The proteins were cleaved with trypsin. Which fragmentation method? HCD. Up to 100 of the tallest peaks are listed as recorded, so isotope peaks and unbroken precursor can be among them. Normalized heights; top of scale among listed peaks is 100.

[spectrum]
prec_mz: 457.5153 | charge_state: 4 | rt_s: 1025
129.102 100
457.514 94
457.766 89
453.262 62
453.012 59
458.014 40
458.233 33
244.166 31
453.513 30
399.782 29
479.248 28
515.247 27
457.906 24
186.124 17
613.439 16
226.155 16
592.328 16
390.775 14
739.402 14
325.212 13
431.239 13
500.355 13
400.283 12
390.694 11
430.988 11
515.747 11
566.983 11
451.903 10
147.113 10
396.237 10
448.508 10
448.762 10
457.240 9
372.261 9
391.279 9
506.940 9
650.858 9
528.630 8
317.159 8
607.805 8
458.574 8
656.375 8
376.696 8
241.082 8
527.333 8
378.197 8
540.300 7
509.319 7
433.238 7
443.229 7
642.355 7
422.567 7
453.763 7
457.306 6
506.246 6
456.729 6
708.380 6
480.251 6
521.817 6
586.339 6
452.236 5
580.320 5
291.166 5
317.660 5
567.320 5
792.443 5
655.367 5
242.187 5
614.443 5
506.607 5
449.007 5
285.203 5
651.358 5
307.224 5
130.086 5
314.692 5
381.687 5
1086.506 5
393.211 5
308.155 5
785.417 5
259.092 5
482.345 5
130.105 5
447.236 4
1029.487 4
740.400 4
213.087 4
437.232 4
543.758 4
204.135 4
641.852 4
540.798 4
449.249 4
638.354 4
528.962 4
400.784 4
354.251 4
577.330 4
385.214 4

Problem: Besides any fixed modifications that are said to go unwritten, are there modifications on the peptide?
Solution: No modifications to list.

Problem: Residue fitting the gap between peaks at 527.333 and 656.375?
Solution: The distance between the peaks is 129.042, which fits the residue mass of glutamate (E), 129.043.

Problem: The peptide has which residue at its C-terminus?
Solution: The residue is lysine (K).

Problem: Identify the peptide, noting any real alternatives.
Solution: {"RKLEEEEDGKLKKPK": "99%"}

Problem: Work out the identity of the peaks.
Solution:
y1: 147.113
y2: 244.166
y3: 372.261
y4: 500.355
y5: 613.439
y5^2: 307.224
y7^2: 399.782
y9^2: 521.817
y10^2: 586.339
y11^2: 650.858
b2: 285.203
b4: 527.333
b5: 656.375
b6: 785.417
b6^2: 393.211
b8: 1029.487
b8^2: 515.247
b9: 1086.506
b9^2: 543.758
b10^2: 607.805
b11^3: 443.229
b13^2: 792.443
b13^3: 528.630
y1-H2O: 129.102
y1-NH3: 130.086
y2-H2O: 226.155
y3-H2O: 354.251
y4-H2O: 482.345
y10-H2O^2: 577.330
y11-H2O^2: 641.852
b4-H2O: 509.319
b8-H2O^2: 506.246
p-H2O^4: 453.012
p-NH3^4: 453.262
p^4: 457.514
int GK: 186.124
int EE-H2O: 241.082
int KL: 242.187
int EE: 259.092
y1-H2O M+1: 130.105
y7^2 M+1: 400.283
y7^2 M+2: 400.784
p-NH3^4 M+1: 453.513
p-NH3^4 M+2: 453.763
p^4 M+1: 457.766
p^4 M+2: 458.014
b8^2 M+1: 515.747
b13^3 M+1: 528.962
y5 M+1: 614.443
y11-H2O^2 M+1: 642.355
y11^2 M+1: 651.358
Looks chimeric with: HKHETFITSSGK, charge 3, m/z 457.91; its peaks: y2 204.135, y3 291.166, y4 378.197, y5 479.248, y6 592.328, y7 739.402